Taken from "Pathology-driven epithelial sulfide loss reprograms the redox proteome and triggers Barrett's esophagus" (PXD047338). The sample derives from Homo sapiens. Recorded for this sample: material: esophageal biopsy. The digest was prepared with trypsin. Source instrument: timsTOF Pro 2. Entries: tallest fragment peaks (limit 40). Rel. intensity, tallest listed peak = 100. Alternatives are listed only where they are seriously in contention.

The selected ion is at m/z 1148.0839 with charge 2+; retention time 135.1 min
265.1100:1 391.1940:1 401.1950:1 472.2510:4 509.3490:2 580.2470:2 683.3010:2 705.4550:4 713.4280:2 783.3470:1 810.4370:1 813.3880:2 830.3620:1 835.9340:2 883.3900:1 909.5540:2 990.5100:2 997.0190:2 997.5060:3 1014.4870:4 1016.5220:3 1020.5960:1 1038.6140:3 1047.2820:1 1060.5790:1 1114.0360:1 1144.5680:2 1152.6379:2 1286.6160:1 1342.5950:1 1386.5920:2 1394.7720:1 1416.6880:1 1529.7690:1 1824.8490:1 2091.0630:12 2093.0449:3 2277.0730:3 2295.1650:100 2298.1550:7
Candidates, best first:
- YTGPYTFALEDQPVKLPAVW (very likely)
Precursor error: -4.0 ppm
Intensity explained: 72%
Neutral mass: 2294.153 Da
Order taken from the database: Y1-T6, D11-Q12, P13-V14, K15-L16, P17-V19
Matched peaks: {"y4": 472.2510, "y6 +KL": 713.4280, "y8 +PV": 909.5540, "y10 +DQ": 1152.6379, "y12 +LE": 1394.7720, "b6": 683.3010, "b7 +F": 830.3620, "b9 +AL": 1014.4870, "b12 +EDQ": 1386.5920, "b19": 2091.0630, "y9-NH3": 1020.5960, "b8-H2O": 883.3900, "parent": 2295.1650}